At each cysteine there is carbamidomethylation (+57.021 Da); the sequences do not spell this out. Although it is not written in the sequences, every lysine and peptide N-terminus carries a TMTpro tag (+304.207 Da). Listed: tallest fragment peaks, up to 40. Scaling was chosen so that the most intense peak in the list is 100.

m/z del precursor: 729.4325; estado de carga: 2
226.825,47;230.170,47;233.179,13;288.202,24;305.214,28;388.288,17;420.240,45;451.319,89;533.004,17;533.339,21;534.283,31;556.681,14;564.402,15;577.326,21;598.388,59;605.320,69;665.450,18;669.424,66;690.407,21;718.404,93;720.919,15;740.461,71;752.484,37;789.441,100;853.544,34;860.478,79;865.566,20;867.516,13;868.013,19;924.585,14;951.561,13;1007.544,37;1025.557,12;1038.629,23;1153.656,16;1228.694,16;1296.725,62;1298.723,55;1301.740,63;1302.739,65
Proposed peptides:
#1 DNALAAFK 99%
Elemental formula: C54[13C]14H110N12[15N]4O18; Precursor mass error: -2.1 ppm; Bonds covered: 7 of 7; Protein: Phenylalanine--tRNA ligase alpha subunit (pheS, Q6MMJ2); Residues: 11-18; Order not shown by the fragments: none
Fragment ions:
226.825,47 [n/a];230.170,47 [n/a];233.179,13 [n/a];288.202,24 [n/a];305.214,28 [whole tag];388.288,17 [n/a];420.240,45 [b1];451.319,89 [y1];533.004,17 [n/a];533.339,21 [n/a];534.283,31 [b2];556.681,14 [n/a];564.402,15 [n/a];577.326,21 [a3];598.388,59 [y2];605.320,69 [b3];665.450,18 [n/a];669.424,66 [y3];690.407,21 [a4];718.404,93 [b4];720.919,15 [prec-NH3^2];740.461,71 [y4];752.484,37 [n/a];789.441,100 [b5];853.544,34 [y5];860.478,79 [b6];865.566,20 [n/a];867.516,13 [n/a];868.013,19 [n/a];924.585,14 [y6];951.561,13 [n/a];1007.544,37 [b7];1025.557,12 [n/a];1038.629,23 [y7];1153.656,16 [n/a];1228.694,16 [n/a];1296.725,62 [n/a];1298.723,55 [n/a];1301.740,63 [n/a];1302.739,65 [n/a]

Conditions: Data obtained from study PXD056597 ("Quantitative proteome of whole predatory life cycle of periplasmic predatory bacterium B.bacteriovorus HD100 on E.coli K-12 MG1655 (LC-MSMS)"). Derived from Bdellovibrio bacteriovorus HD100. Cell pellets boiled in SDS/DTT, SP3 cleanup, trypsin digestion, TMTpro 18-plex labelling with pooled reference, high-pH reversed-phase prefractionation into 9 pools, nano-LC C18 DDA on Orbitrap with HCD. Experimental condition: strain: HD100 and K-12 MG1655; material: cell pellet; genotype: wild type; medium: Ca/HEPES buffer. Enzyme used for proteolysis: trypsin. These spectra were measured on Orbitrap Fusion Lumos.